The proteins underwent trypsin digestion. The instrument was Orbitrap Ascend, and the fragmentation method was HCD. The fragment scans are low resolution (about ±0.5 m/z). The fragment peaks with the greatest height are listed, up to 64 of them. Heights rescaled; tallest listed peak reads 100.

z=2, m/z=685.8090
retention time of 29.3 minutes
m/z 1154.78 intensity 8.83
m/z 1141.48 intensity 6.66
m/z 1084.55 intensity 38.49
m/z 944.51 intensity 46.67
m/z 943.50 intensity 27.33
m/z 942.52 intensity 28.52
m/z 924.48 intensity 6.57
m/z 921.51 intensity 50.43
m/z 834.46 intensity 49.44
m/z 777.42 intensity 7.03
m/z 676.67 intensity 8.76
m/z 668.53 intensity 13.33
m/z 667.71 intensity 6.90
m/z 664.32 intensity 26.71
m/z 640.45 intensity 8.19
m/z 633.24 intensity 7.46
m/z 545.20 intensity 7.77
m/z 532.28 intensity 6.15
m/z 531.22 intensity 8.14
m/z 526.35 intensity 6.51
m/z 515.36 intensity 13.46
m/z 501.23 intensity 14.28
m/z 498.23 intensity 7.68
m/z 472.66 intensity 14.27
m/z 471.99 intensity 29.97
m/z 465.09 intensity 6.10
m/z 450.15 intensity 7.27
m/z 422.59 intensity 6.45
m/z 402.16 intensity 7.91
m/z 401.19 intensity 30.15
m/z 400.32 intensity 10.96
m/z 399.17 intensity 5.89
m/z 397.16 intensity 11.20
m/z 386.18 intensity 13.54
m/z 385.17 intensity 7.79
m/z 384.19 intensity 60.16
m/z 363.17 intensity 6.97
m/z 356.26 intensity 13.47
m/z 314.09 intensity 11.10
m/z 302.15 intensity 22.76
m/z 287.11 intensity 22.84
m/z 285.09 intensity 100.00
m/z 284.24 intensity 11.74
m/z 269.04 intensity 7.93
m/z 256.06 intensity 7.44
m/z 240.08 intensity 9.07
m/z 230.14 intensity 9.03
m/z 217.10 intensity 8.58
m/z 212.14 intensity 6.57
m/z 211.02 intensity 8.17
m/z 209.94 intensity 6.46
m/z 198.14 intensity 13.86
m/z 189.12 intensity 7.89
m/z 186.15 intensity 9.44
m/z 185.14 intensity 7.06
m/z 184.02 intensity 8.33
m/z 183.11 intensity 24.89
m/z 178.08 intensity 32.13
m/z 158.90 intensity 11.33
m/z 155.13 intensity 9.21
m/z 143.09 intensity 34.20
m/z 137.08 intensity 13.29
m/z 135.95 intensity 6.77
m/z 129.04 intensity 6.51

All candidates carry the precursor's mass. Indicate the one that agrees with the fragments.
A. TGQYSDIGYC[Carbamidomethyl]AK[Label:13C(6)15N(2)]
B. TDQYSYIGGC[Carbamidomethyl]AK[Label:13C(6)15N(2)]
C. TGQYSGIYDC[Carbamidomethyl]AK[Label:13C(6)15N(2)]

It's C: TGQYSGIYDC[Carbamidomethyl]AK[Label:13C(6)15N(2)]. b and y ions matched: 8 for A, 4 for B and 11 for C.

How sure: 99%
Identified fragments:
* 921.51 = y8
* 834.46 = y7
* 1084.55 = y9
* 664.32 = y5
* 287.11 = b3
* 501.23 = y4
* 386.18 = y3
* 137.08 = y1-H2O
* 155.13 = y1
* 676.67 = p-H2O^2
* 269.04 = b3-H2O
* 450.15 = b4
* 777.42 = y6